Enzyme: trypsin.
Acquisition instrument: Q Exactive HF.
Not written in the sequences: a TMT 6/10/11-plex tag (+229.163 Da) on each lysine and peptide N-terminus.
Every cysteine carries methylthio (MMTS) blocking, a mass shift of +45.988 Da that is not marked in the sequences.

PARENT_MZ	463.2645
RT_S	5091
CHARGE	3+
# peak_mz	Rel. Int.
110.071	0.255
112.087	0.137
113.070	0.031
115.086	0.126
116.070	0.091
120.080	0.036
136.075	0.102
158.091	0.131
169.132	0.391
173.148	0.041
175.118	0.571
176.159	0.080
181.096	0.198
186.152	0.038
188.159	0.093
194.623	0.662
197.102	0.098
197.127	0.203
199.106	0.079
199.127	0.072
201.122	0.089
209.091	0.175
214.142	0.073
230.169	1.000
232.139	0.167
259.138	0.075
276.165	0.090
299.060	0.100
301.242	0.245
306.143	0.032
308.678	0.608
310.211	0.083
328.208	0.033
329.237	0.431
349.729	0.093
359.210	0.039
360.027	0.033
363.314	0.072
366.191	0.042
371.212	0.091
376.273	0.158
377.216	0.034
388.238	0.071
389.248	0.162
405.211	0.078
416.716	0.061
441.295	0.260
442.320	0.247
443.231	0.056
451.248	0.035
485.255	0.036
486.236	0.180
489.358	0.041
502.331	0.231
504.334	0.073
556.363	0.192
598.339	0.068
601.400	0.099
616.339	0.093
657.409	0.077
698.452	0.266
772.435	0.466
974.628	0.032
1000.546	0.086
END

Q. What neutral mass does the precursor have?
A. 1386.772 Da = 3 × (m/z − 1.00728).

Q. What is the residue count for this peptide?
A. 10 amino acid residues.

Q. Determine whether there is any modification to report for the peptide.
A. Yes. The peptide carries the following: deamidation on N5.

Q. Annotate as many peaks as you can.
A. 175.118: y1; 388.238: y3; 194.623: y3 2+; 308.678: y5 2+; 366.191: y6 2+; 416.716: y7 2+; 329.237: b1; 442.320: b2; 556.363: b3; 657.409: b4; 772.435: b5; 1000.546: b7; 158.091: y1-NH3; 371.212: y3-NH3; 485.255: y4-H2O; 486.236: y4-NH3; 598.339: y5-H2O; 301.242: a1; 112.087: imm(R-NH3); 230.169: cleaved tag

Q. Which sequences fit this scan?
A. VLNTN(+0.98)IDGRR
Confidence in the match: 99%

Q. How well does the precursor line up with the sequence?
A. Referenced to the computed m/z of 463.2667, the error is -4.7 ppm.

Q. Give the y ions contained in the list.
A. y1, y3, y5, y6 and y7.